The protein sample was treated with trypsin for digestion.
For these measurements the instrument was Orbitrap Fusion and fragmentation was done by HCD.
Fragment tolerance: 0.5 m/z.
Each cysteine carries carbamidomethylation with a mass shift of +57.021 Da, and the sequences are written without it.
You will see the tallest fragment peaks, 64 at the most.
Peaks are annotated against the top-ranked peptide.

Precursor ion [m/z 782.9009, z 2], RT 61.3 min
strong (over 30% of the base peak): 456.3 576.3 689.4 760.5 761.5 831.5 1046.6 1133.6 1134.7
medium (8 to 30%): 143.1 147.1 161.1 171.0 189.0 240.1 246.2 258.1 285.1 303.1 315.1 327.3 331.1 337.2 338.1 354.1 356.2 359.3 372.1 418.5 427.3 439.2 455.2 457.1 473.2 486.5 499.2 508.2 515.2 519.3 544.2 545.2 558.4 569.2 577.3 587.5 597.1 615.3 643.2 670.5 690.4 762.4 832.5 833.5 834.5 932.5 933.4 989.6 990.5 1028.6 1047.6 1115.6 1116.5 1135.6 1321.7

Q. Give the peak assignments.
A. y1 147.1 | y2 246.2 | a3 303.1 | b3 331.1 | y3 359.3 | y4 or b5 519.3 | y5 or b6 576.3 | b7-H2O 615.3 | y6 689.4 | y6 M+1 690.4 | y7 760.5 | y7 M+1 761.5 | y8 831.5 | y8 M+1 832.5 | y9 932.5 | y9 M+1 933.4 | y10 or b11 989.6 | y11 1046.6 | y11 M+1 1047.6 | y12-H2O 1115.6 | y12-H2O M+1 1116.5 | y12 1133.6 | y12 M+1 1134.7 | y14 1321.7

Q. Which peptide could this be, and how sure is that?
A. SRSTSGGTAALGCLVK
Confidence: strong, 90%

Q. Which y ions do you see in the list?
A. y1, y2, y3, y6, y7, y8, y9, y11, y12 and y14.

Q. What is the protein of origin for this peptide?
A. Immunoglobulin heavy constant gamma 3 (IGHG3, P01860), residues 15 to 30.

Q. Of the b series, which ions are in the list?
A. b3.

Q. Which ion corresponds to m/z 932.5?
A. The peak at m/z 932.5 comes from y9, that is, the last 9 residues (TAALGCLVK), charge 1+.